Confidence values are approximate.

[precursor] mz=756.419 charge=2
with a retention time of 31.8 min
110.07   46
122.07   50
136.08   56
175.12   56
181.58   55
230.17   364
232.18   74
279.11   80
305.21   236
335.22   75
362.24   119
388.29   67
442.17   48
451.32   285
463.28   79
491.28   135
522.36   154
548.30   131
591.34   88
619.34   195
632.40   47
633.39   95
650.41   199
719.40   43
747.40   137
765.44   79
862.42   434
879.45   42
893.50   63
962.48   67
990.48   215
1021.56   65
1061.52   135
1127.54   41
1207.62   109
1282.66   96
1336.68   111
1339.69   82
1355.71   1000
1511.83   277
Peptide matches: {"[+304.2071]-GEGAQN[+0.9840]QAK[+304.2071]": "99%"}
Modifications: a TMTpro tag on the N-terminus, deamidation on N6 and a TMTpro tag on K9 | Molecular formula: C51[13C]14H108N14[15N]4O22 | Theoretical neutral mass: 1510.8237 Da | Taxon: Mus musculus | Neutral mass: 1510.823 Da | Residues whose order the peaks leave open: none
Annotation:
451.32  y1
522.36  y2
650.41  y3
765.44  y4
893.50  y5
1021.56  y7
362.24  b1
491.28  b2
548.30  b3
619.34  b4
747.40  b5
862.42  b6
990.48  b7
1061.52  b8
632.40  y3-18
633.39  y3-17
463.28  a2
591.34  a4
719.40  a5
962.48  a7
1511.83  precursor
305.21  intact tag

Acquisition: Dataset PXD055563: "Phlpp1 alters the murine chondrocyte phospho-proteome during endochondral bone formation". The sample material stems from Mus musculus. Conditions of this sample: material: chondrocytes; extract: total protein (unenriched); fraction: 06. The protein sample was treated with trypsin for digestion. Instrument: Orbitrap Fusion Lumos.